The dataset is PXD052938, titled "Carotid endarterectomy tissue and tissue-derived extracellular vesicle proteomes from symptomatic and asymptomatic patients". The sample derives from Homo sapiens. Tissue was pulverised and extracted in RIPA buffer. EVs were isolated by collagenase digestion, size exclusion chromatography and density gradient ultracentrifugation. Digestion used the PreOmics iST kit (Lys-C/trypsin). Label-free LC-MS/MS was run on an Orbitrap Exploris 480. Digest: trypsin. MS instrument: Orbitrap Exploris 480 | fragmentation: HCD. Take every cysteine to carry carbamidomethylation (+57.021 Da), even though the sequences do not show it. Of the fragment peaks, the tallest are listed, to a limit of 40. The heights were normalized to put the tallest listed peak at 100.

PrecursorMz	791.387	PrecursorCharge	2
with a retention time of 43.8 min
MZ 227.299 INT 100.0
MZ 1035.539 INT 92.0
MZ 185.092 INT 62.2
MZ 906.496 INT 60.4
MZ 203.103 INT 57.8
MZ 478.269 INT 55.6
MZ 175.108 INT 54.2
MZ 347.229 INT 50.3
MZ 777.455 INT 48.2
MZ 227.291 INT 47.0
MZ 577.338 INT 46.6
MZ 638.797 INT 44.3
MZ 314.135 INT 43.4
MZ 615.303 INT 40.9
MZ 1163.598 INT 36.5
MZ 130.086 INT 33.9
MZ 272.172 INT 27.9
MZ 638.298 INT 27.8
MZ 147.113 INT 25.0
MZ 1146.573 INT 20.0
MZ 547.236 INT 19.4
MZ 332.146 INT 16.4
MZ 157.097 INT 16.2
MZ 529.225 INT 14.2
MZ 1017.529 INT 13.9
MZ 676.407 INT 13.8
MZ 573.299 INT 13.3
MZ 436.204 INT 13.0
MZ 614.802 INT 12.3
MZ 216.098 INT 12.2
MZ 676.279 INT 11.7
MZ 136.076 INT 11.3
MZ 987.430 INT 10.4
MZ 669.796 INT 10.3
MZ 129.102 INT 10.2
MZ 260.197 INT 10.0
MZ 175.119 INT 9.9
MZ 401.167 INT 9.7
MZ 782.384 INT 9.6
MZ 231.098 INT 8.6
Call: TTESQEETVVMSLK, probability 0.99
Theoretical neutral mass: 1580.7604 Da; Measured neutral mass: 1580.759 Da; Residues the ladder does not order: none
Matched peaks: y1-H2O (129.102), y1-NH3 (130.086), y1 (147.113), a2 (175.108), b2-H2O (185.092), b2 (203.103), internal-SQ (216.098), internal-TE (231.098), y2 (260.197), b3-H2O (314.135), b3 (332.146), y3 (347.229), b4-H2O (401.167), y4 (478.269), b5-H2O (529.225), b5 (547.236), y10-H2O++ (573.299), y5 (577.338), b6 (676.279), y6 (676.407), y7 (777.455), parent-H2O++ (782.384), y8 (906.496), b9-H2O (987.430), y9-H2O (1017.529), y9 (1035.539), y10-NH3 (1146.573), y10 (1163.598)